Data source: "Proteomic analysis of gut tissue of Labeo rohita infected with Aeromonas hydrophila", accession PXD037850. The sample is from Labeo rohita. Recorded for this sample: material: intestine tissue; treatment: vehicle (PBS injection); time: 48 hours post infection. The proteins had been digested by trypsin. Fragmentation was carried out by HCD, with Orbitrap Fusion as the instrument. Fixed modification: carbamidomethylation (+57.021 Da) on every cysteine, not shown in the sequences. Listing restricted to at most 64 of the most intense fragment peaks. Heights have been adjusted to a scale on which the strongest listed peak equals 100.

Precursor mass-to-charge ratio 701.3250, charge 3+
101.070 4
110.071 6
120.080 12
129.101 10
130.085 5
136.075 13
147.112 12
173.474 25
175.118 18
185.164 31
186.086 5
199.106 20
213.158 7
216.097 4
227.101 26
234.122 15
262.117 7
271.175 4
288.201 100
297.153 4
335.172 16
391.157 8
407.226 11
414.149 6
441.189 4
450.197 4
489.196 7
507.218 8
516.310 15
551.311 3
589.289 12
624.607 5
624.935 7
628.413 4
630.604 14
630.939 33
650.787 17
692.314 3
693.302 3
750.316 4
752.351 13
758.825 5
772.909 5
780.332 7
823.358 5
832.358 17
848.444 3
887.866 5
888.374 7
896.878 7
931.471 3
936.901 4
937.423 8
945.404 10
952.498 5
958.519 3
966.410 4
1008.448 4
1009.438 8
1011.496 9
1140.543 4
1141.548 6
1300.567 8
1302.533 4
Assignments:
185.16  a2
650.79  y12++
832.36  y15++
335.17  y3
630.60  y17+++
120.08  F immonium
147.11  y1
945.40  y17++
129.10  y1-H2O
507.22  y5
1300.57  y12
1009.44  y9
888.37  y16-NH3++
896.88  y16++
213.16  b2
780.33  y7
489.20  int(PEFD)
110.07  H immonium
823.36  y15-H2O++
887.87  y16-H2O++
758.83  y14++
130.09  y1-NH3
936.90  y17-NH3++
101.07  Q immonium
450.20  y4
750.32  y14-NH3++
692.31  y13-H2O++
693.30  y6
Hits:
1) VIPEFDTPGHTQSWGN[Deamidated]GMK (prob. 99%)
Modified residues: deamidation on N16; Elemental formula: C93H136N24O30S; Precursor error: -2.1 ppm; Explained intensity: 37%; Bond coverage: 12 of 18; Neutral mass: 2100.953 Da